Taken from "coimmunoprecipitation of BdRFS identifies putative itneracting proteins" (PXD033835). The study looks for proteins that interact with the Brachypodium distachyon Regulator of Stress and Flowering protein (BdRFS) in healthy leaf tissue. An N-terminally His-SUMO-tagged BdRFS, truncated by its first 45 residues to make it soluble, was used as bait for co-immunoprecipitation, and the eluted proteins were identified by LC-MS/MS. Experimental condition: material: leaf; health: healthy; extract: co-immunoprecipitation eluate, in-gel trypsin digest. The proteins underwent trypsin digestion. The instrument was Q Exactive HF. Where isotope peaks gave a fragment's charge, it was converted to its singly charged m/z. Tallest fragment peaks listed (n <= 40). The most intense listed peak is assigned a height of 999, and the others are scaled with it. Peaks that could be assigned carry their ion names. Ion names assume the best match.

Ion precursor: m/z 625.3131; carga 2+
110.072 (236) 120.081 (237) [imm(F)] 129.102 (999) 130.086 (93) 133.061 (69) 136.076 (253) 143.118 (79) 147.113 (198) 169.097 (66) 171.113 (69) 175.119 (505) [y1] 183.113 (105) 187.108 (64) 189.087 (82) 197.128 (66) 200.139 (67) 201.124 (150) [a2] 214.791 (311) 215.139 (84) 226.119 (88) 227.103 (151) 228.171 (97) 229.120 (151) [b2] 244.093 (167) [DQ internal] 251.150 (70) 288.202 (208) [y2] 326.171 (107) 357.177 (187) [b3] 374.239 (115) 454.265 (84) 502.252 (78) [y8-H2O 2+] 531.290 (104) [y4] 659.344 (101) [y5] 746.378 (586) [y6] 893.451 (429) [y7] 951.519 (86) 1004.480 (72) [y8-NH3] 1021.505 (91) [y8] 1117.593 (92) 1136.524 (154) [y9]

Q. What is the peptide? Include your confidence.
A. IDQFSQNEIR (confidence 99%)